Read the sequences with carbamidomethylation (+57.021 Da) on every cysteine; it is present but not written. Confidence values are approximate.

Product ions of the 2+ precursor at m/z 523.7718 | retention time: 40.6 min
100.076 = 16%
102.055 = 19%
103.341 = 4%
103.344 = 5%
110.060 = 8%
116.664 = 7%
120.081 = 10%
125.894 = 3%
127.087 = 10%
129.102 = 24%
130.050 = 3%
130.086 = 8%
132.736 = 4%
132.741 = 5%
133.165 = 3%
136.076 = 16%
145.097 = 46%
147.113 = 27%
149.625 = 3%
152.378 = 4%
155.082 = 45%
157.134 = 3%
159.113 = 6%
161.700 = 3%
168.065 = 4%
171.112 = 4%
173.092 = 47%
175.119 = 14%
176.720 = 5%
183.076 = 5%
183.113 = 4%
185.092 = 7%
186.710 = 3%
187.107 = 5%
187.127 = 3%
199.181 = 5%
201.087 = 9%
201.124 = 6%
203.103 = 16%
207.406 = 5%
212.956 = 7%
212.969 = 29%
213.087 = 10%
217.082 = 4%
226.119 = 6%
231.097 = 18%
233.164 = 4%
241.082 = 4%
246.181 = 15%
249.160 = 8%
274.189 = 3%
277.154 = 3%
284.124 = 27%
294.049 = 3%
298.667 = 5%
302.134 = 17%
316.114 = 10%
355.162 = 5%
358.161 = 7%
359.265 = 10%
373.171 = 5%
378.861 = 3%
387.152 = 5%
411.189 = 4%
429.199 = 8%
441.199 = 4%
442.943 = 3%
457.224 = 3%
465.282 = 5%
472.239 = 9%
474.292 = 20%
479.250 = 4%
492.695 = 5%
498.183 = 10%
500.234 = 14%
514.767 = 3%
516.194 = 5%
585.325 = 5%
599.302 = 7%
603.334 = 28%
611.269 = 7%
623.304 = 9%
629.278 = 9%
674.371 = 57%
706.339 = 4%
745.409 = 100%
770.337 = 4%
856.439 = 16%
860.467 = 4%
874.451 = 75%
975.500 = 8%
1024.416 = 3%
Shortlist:
  ATEAAEN(+0.98)LVK [confident, 99%]
PTMs: deamidation on N7 | Error: -0.1 ppm | Explained intensity: 66% | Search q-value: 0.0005 | Source protein: Polycystic kidney disease protein 1-like 1 (PKD1L1, A0A2B4SPA5) | Protein positions: 1392-1401 | Organism: Stylophora pistillata
Fragment ions:
102.055 → Imm-E
129.102 → y1-H2O
130.086 → y1-NH3
145.097 → a2
147.113 → y1
155.082 → b2-H2O
173.092 → b2
183.076 → int(EA-H2O)
201.087 → int(EA)
203.103 → int(TE-CO)
213.087 → int(TE-H2O)
231.097 → int(TE)
246.181 → y2
284.124 → b3-H2O
302.134 → b3
316.114 → int(AEN(+0.98))
355.162 → b4-H2O
358.161 → int(EN(+0.98)L)
359.265 → y3
373.171 → b4
387.152 → int(AAEN(+0.98))
429.199 → int(AEN(+0.98)L)
474.292 → y4
479.250 → y9-H2O(2+)
514.767 → prec-H2O(2+)
585.325 → y5-H2O
603.334 → y5
674.371 → y6
745.409 → y7
856.439 → y8-H2O
874.451 → y8
975.500 → y9

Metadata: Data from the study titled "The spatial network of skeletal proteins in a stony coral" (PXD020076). Taxonomy: Stylophora pistillata. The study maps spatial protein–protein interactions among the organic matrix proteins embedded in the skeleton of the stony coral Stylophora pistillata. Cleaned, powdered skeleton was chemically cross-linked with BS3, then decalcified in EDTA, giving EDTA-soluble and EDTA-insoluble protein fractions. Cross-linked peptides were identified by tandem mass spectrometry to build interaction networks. Experimental condition: material: skeleton (cleaned skeletal powder); treatment: BS3 cross-linking; extract: EDTA-soluble skeletal organic matrix. Proteins were digested with trypsin. Data acquired on Q Exactive HF.